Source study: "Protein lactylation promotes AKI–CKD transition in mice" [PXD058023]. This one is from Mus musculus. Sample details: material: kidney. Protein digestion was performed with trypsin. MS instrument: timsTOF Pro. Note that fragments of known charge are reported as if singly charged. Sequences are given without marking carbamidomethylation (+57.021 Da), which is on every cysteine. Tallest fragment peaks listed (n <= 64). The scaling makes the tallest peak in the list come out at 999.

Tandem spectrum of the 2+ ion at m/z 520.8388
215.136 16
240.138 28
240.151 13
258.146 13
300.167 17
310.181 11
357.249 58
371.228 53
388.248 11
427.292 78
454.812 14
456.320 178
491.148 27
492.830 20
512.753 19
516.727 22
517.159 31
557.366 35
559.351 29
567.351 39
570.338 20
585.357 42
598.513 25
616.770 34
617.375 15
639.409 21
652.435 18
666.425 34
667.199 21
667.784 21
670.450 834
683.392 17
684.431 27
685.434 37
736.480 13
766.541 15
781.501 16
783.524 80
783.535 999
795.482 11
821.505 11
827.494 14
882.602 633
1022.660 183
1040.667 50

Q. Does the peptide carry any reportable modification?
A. Yes. Modification entry: hydroxyisobutyrylation on K5.

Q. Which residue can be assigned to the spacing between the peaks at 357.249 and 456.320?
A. The difference is 99.071, which corresponds to valine (V), residue mass 99.068.

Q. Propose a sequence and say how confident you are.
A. {"GTVIK[hydroxyisobutyryl]VPLK": "probable, 90%"}

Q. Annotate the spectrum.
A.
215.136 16 unknown
240.138 28 b3-H2O
240.151 13 unknown
258.146 13 b3
300.167 17 unknown
310.181 11 unknown
357.249 58 y3
371.228 53 b4
388.248 11 unknown
427.292 78 int(VIK[hydroxyisobutyryl])
454.812 14 unknown
456.320 178 y4
491.148 27 unknown
492.830 20 unknown
512.753 19 unknown
516.727 22 unknown
517.159 31 unknown
557.366 35 a5
559.351 29 unknown
567.351 39 b5-H2O
570.338 20 unknown
585.357 42 b5
598.513 25 unknown
616.770 34 unknown
617.375 15 unknown
639.409 21 unknown
652.435 18 unknown
666.425 34 b6-H2O
667.199 21 unknown
667.784 21 unknown
670.450 834 y5
683.392 17 unknown
684.431 27 b6
685.434 37 unknown
736.480 13 unknown
766.541 15 unknown
781.501 16 unknown
783.524 80 unknown
783.535 999 y6
795.482 11 unknown
821.505 11 unknown
827.494 14 unknown
882.602 633 y7
1022.660 183 unknown
1040.667 50 parent

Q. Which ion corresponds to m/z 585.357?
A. For m/z 585.357, the assignment is b5: the first 5 residues (GTVIK), charge 1+.

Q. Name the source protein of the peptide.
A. Unconventional myosin-VI (Myo6, Q64331), residues 404 to 412.

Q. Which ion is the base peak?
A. At m/z 783.535: y6, corresponding to the last 6 residues (IKVPLK), charge 1+.

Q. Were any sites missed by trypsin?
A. The peptide contains none.